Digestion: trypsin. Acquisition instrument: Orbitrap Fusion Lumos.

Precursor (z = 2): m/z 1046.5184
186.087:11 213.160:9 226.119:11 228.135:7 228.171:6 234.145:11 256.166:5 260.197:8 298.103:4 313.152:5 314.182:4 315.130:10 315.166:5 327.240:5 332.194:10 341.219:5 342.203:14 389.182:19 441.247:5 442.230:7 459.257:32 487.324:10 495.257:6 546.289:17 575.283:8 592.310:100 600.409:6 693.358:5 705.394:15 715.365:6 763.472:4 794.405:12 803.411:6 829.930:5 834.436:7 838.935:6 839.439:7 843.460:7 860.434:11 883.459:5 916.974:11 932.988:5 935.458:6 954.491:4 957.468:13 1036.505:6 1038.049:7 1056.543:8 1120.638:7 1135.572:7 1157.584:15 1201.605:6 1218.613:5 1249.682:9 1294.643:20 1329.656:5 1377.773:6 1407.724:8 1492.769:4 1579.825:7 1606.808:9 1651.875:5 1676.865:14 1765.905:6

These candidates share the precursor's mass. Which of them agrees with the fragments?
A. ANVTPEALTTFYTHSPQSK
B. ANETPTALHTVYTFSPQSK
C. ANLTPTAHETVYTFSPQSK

Best fit: B
b and y ions matched in the spectrum: 4 for A, 18 for B and 12 for C.

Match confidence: almost certain
Peaks accounted for: {"y2+": 234.145, "y4+": 459.257, "y5+": 546.289, "y6+": 693.358, "y7+": 794.405, "y8+": 957.468, "y9+": 1056.543, "y10+": 1157.584, "y11+": 1294.643, "y12+": 1407.724, "y14+": 1579.825, "y15+": 1676.865, "y15++": 838.935, "b2+": 186.087, "b3+": 315.130, "b9+": 935.458, "b10+": 1036.505, "b11+": 1135.572, "y4-H2O+": 441.247, "y4-NH3+": 442.230, "y15-H2O++": 829.930, "b3-NH3+": 298.103, "SPQ internal": 313.152, "y15++ isotope": 839.439}